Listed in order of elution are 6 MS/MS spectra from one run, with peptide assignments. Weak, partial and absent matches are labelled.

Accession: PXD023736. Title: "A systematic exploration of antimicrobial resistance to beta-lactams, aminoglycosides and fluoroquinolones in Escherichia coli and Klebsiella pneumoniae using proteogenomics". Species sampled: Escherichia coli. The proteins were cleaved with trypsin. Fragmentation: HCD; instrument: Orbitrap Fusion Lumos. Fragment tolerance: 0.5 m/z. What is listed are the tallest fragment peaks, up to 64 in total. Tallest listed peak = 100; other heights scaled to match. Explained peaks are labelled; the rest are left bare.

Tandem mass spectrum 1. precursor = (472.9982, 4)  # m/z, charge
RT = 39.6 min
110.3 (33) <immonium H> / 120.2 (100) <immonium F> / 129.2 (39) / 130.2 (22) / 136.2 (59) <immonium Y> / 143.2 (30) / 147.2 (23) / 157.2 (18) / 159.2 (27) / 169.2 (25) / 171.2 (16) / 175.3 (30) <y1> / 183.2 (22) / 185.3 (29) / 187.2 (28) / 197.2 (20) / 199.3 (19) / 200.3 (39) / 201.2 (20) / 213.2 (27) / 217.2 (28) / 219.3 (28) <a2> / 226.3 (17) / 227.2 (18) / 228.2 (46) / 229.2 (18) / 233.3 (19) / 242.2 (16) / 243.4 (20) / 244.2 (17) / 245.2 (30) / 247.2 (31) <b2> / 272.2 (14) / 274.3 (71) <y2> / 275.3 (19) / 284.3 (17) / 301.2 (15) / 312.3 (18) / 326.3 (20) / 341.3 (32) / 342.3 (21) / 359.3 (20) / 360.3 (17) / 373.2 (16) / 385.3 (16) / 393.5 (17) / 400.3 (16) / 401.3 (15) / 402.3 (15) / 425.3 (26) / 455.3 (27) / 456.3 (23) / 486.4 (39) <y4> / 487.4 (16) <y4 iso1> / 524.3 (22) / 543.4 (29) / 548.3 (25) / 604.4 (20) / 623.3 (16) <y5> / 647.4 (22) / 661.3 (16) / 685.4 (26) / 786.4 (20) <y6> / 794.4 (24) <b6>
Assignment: FVERFDIPVYHPDVR - fairly confident
Calculated mass: 1887.9632 Da
Error: +0.3 ppm

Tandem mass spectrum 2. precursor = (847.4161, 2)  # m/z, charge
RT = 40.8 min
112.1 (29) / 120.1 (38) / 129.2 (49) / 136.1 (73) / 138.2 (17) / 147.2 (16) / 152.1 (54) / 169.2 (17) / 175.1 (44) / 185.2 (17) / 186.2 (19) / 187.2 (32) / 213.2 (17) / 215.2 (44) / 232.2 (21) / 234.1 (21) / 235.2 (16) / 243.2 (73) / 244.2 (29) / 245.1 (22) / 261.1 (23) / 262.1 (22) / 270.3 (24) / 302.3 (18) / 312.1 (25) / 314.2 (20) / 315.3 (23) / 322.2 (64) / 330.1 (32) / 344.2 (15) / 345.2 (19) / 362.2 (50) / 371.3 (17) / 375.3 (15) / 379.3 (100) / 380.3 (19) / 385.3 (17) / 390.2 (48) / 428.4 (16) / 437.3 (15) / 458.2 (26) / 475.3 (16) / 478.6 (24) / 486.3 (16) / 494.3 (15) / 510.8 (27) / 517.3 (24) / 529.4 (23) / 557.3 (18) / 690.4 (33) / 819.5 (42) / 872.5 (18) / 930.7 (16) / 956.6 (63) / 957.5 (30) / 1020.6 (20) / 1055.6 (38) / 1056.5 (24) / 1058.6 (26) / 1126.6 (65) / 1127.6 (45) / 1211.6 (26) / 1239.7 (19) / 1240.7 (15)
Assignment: unassigned

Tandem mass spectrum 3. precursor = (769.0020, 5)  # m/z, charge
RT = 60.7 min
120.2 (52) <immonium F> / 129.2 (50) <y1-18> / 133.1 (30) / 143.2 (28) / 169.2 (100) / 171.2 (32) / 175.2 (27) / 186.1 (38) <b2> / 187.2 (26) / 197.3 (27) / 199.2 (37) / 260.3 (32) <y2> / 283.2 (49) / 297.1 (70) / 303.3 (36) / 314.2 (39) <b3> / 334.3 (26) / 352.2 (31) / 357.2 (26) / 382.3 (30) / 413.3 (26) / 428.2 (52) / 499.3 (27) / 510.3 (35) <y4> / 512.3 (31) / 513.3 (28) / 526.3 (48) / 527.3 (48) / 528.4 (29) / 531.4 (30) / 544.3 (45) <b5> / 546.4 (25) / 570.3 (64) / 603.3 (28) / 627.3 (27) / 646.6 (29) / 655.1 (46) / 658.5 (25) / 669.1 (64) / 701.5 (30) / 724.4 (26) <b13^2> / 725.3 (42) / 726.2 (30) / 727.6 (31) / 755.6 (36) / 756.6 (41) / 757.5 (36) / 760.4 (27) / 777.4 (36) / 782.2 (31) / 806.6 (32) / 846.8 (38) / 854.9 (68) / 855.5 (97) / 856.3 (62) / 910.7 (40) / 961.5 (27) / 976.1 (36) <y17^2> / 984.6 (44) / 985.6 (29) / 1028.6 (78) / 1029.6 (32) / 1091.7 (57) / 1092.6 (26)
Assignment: QGQMVPAFDKVVFSC[+57.0215]PVLEPTGPLHTQFGYHIIK - fairly confident
Calculated mass: 3839.9531 Da
Error: +5.3 ppm

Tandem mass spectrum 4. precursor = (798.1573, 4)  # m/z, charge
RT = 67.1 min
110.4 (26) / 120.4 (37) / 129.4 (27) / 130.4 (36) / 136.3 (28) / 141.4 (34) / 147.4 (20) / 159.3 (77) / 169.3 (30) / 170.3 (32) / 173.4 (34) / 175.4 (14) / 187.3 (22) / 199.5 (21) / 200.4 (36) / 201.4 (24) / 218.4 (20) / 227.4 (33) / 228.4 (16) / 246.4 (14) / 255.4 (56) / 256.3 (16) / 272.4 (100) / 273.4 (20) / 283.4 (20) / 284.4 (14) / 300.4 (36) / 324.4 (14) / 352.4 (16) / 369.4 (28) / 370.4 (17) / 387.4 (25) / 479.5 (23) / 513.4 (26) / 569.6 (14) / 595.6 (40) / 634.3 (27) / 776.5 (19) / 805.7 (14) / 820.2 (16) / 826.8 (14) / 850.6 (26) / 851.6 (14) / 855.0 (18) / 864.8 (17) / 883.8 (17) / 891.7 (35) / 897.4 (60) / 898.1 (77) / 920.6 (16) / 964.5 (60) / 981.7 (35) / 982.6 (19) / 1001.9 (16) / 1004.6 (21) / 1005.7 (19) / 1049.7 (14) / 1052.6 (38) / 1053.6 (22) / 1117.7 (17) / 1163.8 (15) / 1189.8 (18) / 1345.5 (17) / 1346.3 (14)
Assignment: unknown

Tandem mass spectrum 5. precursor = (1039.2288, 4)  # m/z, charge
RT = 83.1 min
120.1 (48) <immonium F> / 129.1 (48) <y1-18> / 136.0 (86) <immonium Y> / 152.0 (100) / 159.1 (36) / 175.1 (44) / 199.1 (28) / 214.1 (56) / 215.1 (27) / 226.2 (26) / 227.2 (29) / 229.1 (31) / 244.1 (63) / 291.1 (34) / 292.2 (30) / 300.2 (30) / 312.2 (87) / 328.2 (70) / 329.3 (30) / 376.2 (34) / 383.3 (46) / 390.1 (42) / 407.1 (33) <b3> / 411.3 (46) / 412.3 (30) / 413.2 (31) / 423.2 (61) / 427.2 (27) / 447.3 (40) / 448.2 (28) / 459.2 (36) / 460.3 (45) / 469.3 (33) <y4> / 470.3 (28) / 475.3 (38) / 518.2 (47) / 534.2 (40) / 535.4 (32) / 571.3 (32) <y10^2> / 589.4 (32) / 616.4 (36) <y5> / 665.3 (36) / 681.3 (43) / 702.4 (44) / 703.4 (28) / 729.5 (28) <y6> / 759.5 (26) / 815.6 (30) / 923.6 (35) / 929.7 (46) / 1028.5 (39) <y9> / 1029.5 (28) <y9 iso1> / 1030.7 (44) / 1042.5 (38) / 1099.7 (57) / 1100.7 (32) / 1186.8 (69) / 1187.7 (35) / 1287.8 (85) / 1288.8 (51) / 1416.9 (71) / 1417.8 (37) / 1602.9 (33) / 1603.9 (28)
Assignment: C[+57.0215]MDQFPVDVYQGGAGTSVNMNTNEVLANIGLELM[+15.9949]GHQK - tentative

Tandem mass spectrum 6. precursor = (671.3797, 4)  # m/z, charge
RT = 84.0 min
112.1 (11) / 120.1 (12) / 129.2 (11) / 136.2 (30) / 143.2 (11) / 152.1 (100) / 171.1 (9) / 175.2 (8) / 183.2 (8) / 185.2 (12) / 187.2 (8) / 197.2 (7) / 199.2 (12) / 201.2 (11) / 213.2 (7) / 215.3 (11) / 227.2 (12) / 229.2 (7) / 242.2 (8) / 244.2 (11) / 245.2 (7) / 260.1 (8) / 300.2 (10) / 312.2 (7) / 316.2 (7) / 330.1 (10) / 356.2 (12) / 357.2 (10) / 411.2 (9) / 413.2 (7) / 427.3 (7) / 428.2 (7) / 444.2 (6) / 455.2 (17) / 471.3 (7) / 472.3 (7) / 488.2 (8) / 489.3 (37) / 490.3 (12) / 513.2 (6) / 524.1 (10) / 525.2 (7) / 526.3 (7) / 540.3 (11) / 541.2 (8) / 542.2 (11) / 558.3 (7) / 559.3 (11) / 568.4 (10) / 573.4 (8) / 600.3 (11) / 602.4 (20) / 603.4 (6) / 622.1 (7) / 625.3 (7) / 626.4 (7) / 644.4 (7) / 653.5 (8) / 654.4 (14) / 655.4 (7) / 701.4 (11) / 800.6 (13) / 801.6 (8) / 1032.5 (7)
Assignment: none found